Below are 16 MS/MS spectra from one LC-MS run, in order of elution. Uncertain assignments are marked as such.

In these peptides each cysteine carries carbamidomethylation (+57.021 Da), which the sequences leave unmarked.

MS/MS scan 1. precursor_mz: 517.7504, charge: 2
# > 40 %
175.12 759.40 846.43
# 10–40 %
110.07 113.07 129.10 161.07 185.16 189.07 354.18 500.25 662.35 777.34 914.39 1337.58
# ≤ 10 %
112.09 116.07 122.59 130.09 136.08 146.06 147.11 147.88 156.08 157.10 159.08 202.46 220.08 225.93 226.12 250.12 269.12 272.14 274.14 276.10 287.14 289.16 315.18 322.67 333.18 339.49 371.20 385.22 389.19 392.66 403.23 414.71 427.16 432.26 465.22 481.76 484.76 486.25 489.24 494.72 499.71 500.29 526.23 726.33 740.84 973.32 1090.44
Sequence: GMSPTEERK
Reliability: secure
Not ruled out: none in contention
What each peak is: [(112.09, "imm. R-NH3"), (129.10, "y1-H2O"), (130.09, "y1-NH3"), (147.11, "y1"), (161.07, "a2"), (189.07, "b2"), (276.10, "b3"), (322.67, "y5-H2O 2+"), (371.20, "y6-H2O 2+"), (414.71, "y7-H2O 2+"), (432.26, "y3"), (489.24, "y8 2+"), (662.35, "y5"), (759.40, "y6"), (846.43, "y7")]

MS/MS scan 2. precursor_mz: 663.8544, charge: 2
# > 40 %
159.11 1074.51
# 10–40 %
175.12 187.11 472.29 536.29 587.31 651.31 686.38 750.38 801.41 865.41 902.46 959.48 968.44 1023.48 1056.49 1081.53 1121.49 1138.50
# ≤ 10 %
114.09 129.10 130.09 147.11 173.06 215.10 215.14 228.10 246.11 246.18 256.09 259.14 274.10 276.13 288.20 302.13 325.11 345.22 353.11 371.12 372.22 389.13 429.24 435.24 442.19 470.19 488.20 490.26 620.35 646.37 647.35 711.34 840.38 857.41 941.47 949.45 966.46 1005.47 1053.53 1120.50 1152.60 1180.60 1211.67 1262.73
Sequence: DLNRPDEQLVK
Reliability: probable
Not ruled out: none in contention
What each peak is: [(129.10, "y1-H2O"), (130.09, "y1-NH3"), (147.11, "y1"), (246.18, "y2"), (711.34, "b6"), (840.38, "b7"), (968.44, "b8"), (1053.53, "a9"), (1081.53, "b9"), (1152.60, "a10"), (1180.60, "b10"), (1211.67, "y10")]

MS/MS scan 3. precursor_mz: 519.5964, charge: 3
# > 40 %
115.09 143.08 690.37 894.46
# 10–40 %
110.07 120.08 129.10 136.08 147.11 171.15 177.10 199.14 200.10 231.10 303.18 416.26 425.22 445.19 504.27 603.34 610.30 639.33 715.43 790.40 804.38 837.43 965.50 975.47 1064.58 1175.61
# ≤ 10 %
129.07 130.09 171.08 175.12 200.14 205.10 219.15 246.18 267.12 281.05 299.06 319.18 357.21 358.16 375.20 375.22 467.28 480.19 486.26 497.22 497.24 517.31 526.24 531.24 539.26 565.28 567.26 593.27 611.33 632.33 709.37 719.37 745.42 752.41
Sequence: YPHQIIGDDTIAGR picked at isotope +1
Reliability: probable
Not ruled out: none in contention
What each peak is: [(110.07, "imm. H"), (136.08, "imm. Y"), (175.12, "y1"), (303.18, "y3"), (416.26, "y4"), (517.31, "y5"), (526.24, "b4"), (611.33, "a5"), (632.33, "y6"), (639.33, "b5"), (752.41, "b6"), (804.38, "y8")]

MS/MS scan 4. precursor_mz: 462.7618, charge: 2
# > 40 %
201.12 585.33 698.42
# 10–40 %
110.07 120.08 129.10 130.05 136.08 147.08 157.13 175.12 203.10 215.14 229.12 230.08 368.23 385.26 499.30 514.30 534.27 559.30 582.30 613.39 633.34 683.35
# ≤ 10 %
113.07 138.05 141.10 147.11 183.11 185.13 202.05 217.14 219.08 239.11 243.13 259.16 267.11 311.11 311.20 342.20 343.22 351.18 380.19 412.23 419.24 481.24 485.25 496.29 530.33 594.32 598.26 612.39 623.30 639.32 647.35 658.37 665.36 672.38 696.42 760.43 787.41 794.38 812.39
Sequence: EHLLATLQ
Reliability: outside chance
Not ruled out: none in contention
What each peak is: [(110.07, "imm. H"), (130.05, "y1-NH3"), (147.08, "y1"), (239.11, "a2"), (243.13, "y2-NH3"), (267.11, "b2"), (380.19, "b3"), (647.35, "b6-H2O"), (665.36, "b6"), (760.43, "b7-H2O")]

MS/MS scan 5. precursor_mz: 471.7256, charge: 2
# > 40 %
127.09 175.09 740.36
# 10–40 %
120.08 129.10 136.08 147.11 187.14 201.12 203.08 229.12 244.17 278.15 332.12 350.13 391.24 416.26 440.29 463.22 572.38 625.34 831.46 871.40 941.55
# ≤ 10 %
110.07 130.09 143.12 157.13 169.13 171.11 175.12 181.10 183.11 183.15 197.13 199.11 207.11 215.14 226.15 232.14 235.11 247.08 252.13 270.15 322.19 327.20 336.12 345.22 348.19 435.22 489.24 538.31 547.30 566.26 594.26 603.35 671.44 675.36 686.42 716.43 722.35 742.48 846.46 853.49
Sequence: AMDSFLMK
Reliability: secure
Not ruled out: none in contention
What each peak is: [(120.08, "imm. F"), (129.10, "y1-H2O"), (130.09, "y1-NH3"), (147.11, "y1"), (175.09, "a2"), (203.08, "b2"), (278.15, "y2"), (332.12, "internal DSF-H2O"), (348.19, "internal SFL"), (350.13, "internal DSF"), (391.24, "y3"), (463.22, "internal DSFL"), (538.31, "y4"), (625.34, "y5"), (722.35, "y6-H2O"), (740.36, "y6"), (871.40, "y7")]

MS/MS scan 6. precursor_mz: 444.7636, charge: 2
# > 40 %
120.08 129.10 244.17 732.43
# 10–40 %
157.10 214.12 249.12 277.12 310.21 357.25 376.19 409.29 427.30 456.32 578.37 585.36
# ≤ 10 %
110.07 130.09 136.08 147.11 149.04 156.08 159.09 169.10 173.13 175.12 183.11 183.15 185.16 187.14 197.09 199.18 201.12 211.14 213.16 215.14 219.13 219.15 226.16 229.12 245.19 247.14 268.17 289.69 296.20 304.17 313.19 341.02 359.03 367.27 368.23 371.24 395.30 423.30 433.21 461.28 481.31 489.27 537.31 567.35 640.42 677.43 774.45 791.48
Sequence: GVFEVLPK
Reliability: secure
Not ruled out: none in contention
What each peak is: [(120.08, "imm. F"), (129.10, "a2"), (130.09, "y1-NH3"), (147.11, "y1"), (157.10, "b2"), (183.15, "internal LP-CO"), (185.16, "internal VL-CO"), (201.12, "internal EV-CO"), (211.14, "internal LP"), (213.16, "internal VL"), (219.15, "internal VF-CO"), (226.16, "y2-H2O"), (229.12, "internal EV"), (244.17, "y2"), (247.14, "internal VF"), (249.12, "internal FE-CO"), (277.12, "internal FE"), (304.17, "b3"), (310.21, "internal VLP"), (357.25, "y3"), (376.19, "internal VFE"), (433.21, "b4"), (456.32, "y4"), (489.27, "internal FEVL"), (567.35, "y5-H2O"), (585.36, "y5"), (732.43, "y6")]

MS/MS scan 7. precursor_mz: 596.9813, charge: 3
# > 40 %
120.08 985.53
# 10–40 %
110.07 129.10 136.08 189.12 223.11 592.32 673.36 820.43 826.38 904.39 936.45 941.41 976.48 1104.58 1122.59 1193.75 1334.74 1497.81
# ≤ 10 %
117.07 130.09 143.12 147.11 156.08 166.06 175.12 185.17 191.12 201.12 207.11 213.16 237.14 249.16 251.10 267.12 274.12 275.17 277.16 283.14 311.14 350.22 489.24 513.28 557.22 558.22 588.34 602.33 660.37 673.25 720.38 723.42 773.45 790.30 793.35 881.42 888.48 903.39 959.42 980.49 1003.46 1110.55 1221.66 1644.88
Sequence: GSFYLVHPDLSGQIGAK
Reliability: secure
Not ruled out: none in contention
What each peak is: [(110.07, "imm. H"), (117.07, "a2"), (120.08, "imm. F"), (129.10, "y1-H2O"), (130.09, "y1-NH3"), (136.08, "imm. Y"), (147.11, "y1"), (185.17, "internal LV-CO"), (201.12, "y2-NH3"), (213.16, "internal LV"), (237.14, "internal VH"), (249.16, "internal YL-CO"), (274.12, "b3-H2O"), (275.17, "y3"), (277.16, "internal YL"), (283.14, "internal FY-CO"), (311.14, "internal FY"), (350.22, "internal LVH"), (513.28, "internal YLVH"), (602.33, "y12-H2O 2+"), (660.37, "y7"), (773.45, "y8"), (888.48, "y9"), (985.53, "y10"), (1104.58, "y11-H2O"), (1122.59, "y11"), (1221.66, "y12"), (1334.74, "y13"), (1497.81, "y14"), (1644.88, "y15")]

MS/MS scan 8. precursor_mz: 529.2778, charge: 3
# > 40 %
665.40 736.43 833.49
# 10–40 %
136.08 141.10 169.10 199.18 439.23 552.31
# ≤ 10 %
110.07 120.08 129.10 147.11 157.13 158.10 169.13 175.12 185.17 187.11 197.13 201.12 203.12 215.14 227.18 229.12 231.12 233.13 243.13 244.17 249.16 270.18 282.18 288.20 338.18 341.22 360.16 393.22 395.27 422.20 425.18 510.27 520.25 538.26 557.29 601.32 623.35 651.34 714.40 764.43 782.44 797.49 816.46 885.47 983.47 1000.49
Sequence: MVEILDGNLAHFAR
Reliability: probable
Not ruled out: none in contention
What each peak is: [(110.07, "imm. H"), (120.08, "imm. F"), (175.12, "y1"), (203.12, "a2"), (231.12, "b2"), (360.16, "b3"), (393.22, "y3"), (557.29, "y10 2+"), (601.32, "y5"), (714.40, "y6"), (885.47, "y8"), (983.47, "y9-NH3"), (1000.49, "y9")]

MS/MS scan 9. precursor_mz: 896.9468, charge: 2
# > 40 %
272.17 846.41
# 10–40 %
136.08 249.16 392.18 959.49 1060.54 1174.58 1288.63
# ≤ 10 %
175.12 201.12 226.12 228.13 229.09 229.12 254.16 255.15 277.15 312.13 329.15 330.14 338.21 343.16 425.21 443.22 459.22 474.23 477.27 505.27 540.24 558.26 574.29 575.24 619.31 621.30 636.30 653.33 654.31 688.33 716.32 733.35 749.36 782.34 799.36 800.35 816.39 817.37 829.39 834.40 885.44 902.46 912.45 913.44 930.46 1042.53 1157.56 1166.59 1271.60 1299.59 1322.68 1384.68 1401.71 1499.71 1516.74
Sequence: YLDLNNTLPQFSDPR
Reliability: secure
Not ruled out: none in contention
What each peak is: [(136.08, "imm. Y"), (175.12, "y1"), (201.12, "internal LD-CO"), (226.12, "internal PQ"), (228.13, "internal LN"), (229.09, "internal NN"), (229.12, "internal LD"), (249.16, "a2"), (254.16, "y2-H2O"), (255.15, "y2-NH3"), (272.17, "y2"), (277.15, "b2"), (312.13, "internal NNT-H2O"), (330.14, "internal NNT"), (343.16, "internal DLN"), (392.18, "b3"), (443.22, "internal LNNT"), (474.23, "y4"), (477.27, "a4"), (505.27, "b4"), (575.24, "internal PQFSD"), (619.31, "b5"), (621.30, "y5"), (636.30, "y11-NH3 2+"), (716.32, "b6-NH3"), (733.35, "b6"), (749.36, "y6"), (816.39, "b7-H2O"), (817.37, "b7-NH3"), (829.39, "y7-NH3"), (834.40, "b7"), (846.41, "y7"), (930.46, "b8-NH3"), (959.49, "y8"), (1042.53, "y9-H2O"), (1060.54, "y9"), (1157.56, "y10-NH3"), (1174.58, "y10"), (1271.60, "y11-NH3"), (1288.63, "y11"), (1384.68, "y12-NH3"), (1401.71, "y12"), (1499.71, "y13-NH3"), (1516.74, "y13")]

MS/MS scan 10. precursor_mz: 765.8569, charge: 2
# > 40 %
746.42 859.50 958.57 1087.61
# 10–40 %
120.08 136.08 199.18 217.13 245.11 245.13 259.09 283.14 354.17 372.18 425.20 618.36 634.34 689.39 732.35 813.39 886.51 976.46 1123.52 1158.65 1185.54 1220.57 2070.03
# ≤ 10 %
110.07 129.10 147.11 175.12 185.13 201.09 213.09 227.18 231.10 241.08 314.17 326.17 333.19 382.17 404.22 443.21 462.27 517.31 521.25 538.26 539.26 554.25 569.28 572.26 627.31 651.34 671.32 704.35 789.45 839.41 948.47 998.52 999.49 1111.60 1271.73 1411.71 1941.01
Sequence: YFPFYGVQFHPE
Reliability: probable
Not ruled out: none in contention
What each peak is: [(110.07, "imm. H"), (120.08, "imm. F"), (136.08, "imm. Y"), (245.11, "y2"), (283.14, "a2"), (382.17, "y3"), (813.39, "y7"), (976.46, "y8"), (1123.52, "y9"), (1220.57, "y10")]

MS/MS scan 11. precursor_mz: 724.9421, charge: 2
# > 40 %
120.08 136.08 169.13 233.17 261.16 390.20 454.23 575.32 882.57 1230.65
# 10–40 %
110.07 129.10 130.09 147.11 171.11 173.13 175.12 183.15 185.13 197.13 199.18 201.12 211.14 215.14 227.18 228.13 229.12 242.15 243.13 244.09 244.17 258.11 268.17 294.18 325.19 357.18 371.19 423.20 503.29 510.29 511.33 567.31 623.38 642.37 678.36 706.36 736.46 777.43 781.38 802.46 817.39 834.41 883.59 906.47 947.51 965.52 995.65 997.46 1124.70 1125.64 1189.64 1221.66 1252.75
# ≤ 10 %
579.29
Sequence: PVQEIPVALEILK
Reliability: favoured
Not ruled out: none in contention
What each peak is: [(129.10, "y1-H2O"), (130.09, "y1-NH3"), (147.11, "y1"), (169.13, "a2"), (197.13, "b2"), (268.17, "internal PVA"), (325.19, "b3"), (357.18, "internal VQE"), (371.19, "internal QEI"), (454.23, "b4"), (510.29, "internal PVALE"), (567.31, "b5"), (623.38, "internal PVALEI"), (882.57, "y8"), (995.65, "y9"), (1124.70, "y10"), (1252.75, "y11")]

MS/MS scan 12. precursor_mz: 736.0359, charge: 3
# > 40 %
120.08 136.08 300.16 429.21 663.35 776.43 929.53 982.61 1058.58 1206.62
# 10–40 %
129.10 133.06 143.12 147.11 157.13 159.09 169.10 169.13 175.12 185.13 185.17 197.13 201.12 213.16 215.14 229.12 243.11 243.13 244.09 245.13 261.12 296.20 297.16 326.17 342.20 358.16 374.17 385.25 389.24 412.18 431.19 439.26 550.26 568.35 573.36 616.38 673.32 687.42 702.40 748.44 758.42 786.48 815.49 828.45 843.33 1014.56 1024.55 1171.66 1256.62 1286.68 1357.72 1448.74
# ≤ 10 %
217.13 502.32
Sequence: MLGPNITEFYPEVM(+15.99)PNLPK
Reliability: outside chance
Not ruled out: M(+15.99)LGPNITEFYPEVMPNLPK [outside chance]
These differ only in where the modification sits.
What each peak is under the best match: [(120.08, "imm. F"), (129.10, "y1-H2O"), (136.08, "imm. Y"), (147.11, "y1"), (217.13, "a2"), (245.13, "b2"), (568.35, "y5"), (1286.68, "y11-CH4SO")]

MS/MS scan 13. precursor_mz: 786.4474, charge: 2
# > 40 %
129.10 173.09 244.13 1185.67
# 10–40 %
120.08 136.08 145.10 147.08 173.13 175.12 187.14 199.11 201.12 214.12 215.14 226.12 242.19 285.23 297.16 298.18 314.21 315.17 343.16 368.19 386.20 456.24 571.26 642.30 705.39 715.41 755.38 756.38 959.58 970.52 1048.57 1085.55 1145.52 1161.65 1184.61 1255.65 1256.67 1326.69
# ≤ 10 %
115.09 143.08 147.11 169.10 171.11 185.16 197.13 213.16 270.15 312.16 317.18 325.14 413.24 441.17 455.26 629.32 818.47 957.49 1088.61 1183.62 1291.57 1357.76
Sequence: TLTAPEMTVLLGGLR
Reliability: favoured
Not ruled out: none in contention
What each peak is: [(175.12, "y1"), (187.14, "a2"), (197.13, "b2-H2O"), (215.14, "b2"), (298.18, "b3-H2O"), (959.58, "y9"), (1088.61, "y10"), (1185.67, "y11"), (1357.76, "y13")]

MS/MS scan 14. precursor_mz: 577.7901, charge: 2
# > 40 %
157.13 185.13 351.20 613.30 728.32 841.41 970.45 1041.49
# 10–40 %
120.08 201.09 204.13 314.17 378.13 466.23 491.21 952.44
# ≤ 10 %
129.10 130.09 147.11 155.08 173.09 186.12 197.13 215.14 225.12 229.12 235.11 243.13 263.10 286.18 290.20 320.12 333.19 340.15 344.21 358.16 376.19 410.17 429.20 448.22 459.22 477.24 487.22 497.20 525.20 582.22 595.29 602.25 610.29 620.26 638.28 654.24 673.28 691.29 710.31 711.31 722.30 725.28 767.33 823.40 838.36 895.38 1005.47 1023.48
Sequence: IAELDFDFGK
Reliability: secure
Not ruled out: none in contention
What each peak is: [(120.08, "imm. F"), (129.10, "y1-H2O"), (130.09, "y1-NH3"), (147.11, "y1"), (157.13, "a2"), (173.09, "internal AE-CO"), (185.13, "b2"), (186.12, "y2-H2O"), (201.09, "internal AE"), (204.13, "y2"), (215.14, "internal EL-CO"), (225.12, "internal EL-H2O"), (229.12, "internal LD"), (235.11, "internal DF-CO"), (243.13, "internal EL"), (263.10, "internal DF"), (286.18, "a3"), (314.17, "b3"), (320.12, "internal DFG"), (333.19, "y3-H2O"), (340.15, "internal ELD-H2O"), (351.20, "y3"), (358.16, "internal ELD"), (376.19, "internal LDF"), (378.13, "internal DFD"), (410.17, "internal FDF"), (429.20, "internal AELD"), (448.22, "y4-H2O"), (466.23, "y4"), (491.21, "internal LDFD"), (525.20, "internal DFDF"), (595.29, "y5-H2O"), (613.30, "y5"), (710.31, "y6-H2O"), (728.32, "y6"), (823.40, "y7-H2O"), (841.41, "y7"), (952.44, "y8-H2O"), (970.45, "y8"), (1023.48, "y9-H2O"), (1041.49, "y9")]

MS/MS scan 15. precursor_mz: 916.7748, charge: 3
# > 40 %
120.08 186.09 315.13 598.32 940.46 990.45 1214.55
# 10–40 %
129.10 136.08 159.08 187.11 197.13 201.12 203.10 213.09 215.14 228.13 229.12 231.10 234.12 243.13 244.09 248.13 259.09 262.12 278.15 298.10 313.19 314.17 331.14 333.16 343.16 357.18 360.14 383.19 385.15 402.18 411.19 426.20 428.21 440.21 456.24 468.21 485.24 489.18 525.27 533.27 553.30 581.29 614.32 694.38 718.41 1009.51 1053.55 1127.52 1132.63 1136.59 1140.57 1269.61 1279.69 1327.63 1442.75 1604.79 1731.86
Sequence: TEEELEATIQYLLSHPEEIESMR picked at isotope +1
Reliability: probable
Not ruled out: none in contention
What each peak is: [(136.08, "imm. Y"), (203.10, "a2"), (213.09, "b2-H2O"), (231.10, "b2"), (314.17, "internal LEA"), (360.14, "b3"), (489.18, "b4"), (990.45, "y8"), (1127.52, "y9"), (1214.55, "y10"), (1327.63, "y11"), (1731.86, "y14")]

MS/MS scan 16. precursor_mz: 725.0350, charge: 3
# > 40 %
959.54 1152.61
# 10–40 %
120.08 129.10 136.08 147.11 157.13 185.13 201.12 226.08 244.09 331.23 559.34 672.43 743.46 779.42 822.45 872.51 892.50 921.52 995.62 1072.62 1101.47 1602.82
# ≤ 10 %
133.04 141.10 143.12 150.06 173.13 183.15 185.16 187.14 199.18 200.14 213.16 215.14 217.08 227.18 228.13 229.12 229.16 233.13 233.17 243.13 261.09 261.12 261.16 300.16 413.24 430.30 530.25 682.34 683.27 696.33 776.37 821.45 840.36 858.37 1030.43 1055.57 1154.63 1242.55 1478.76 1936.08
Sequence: ENPGTGGSLGCAISEAIEVALK
Reliability: secure
Not ruled out: none in contention
What each peak is: [(129.10, "y1-H2O"), (133.04, "imm. C(cam)"), (147.11, "y1"), (226.08, "b2-H2O"), (244.09, "b2"), (300.16, "internal EVA"), (331.23, "y3"), (413.24, "internal AIEV"), (430.30, "y4"), (559.34, "y5"), (672.43, "y6"), (683.27, "b8-NH3"), (743.46, "y7"), (872.51, "y8"), (959.54, "y9"), (1030.43, "b11"), (1072.62, "y10"), (1101.47, "b12")]

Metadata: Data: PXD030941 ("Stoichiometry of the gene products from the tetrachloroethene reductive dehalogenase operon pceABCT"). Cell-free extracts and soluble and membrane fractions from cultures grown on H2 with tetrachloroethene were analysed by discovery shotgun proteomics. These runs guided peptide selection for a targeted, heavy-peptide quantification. The digesting enzyme was trypsin. These spectra were measured on Orbitrap Exploris 480.